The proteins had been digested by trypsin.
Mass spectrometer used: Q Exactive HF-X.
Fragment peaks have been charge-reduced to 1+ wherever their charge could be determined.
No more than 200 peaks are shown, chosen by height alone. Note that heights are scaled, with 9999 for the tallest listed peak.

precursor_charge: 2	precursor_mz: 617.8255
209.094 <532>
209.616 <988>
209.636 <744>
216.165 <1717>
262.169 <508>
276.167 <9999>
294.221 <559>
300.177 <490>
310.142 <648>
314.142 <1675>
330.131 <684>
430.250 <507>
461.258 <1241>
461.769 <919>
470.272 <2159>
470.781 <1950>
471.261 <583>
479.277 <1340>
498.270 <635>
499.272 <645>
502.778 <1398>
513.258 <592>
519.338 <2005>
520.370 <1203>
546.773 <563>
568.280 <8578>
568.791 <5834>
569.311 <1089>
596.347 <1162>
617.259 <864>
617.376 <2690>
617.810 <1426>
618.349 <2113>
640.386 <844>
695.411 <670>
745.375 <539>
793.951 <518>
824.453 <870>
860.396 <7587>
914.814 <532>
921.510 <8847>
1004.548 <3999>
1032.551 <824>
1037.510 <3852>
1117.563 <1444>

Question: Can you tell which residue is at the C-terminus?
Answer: It is arginine (R).

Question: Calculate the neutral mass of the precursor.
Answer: It comes to 1233.636 Da, via (m/z − 1.00728) × 2.

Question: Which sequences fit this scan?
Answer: K[Label:2H(4)]T[Phospho]ALAEDQLR[Label:13C(6)], high

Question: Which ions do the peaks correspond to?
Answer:
216.165  b2-98
294.221  y2
314.142  b2
461.258  y8^2
498.270  b4
502.778  y9-98^2
569.311  b5
921.510  y8
1004.548  y9-98

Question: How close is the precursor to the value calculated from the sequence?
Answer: The deviation from the calculated m/z of 617.8255 is +0.1 ppm.

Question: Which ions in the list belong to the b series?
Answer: b2, b4 and b5.

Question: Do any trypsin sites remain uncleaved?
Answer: There are none.

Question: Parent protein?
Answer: GRIP and coiled-coil domain-containing protein 1 (GCC1, Q96CN9), residues 344 to 353.